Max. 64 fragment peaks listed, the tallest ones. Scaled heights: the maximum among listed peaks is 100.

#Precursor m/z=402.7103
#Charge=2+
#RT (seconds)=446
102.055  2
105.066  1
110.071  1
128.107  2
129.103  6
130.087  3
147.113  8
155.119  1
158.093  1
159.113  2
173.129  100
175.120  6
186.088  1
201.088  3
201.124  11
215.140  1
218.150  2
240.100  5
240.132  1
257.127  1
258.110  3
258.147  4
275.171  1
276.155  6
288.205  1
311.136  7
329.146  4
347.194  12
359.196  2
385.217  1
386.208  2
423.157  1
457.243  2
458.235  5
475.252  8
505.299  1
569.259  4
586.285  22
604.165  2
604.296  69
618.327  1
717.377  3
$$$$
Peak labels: 147.11 [y1 +K], 276.16 [y2 +E], 347.19 [y3 +A], 475.25 [y4 +Q], 604.30 [y5 +E], 717.38 [y6 +I], 359.20 [y6^2+], 201.12 [b2 +SI], 129.10 [y1-H2O], 130.09 [y1-NH3], 258.15 [y2-H2O], 457.24 [y4-H2O], 586.29 [y5-H2O], 173.13 [a2], 201.09 [int AE], 240.10 [int EQ-H2O], 258.11 [int EQ], 311.14 [int EQA-H2O], 329.15 [int EQA], 102.06 [immonium E]
Shortlist:
  SIEQAEK (0.99)
Formula: C33H57N9O14; Theoretical neutral mass: 803.4025 Da; Intensity explained: 87%; From protein: DUF169 domain-containing protein (DVU_0186, Q72FM7); Location: 101-107; Organism: Nitratidesulfovibrio vulgaris; Neutral mass: 803.406 Da; Order not shown by the fragments: none

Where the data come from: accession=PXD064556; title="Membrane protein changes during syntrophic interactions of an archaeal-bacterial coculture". Species in the dataset: Nitratidesulfovibrio vulgaris str. Hildenborough and Methanococcus maripaludis S2. Sample conditions: material: whole cells; medium: CCMA medium, anaerobic, 37 °C; time: stationary phase. The digestion used trypsin. Setup: Orbitrap Exploris 480, HCD.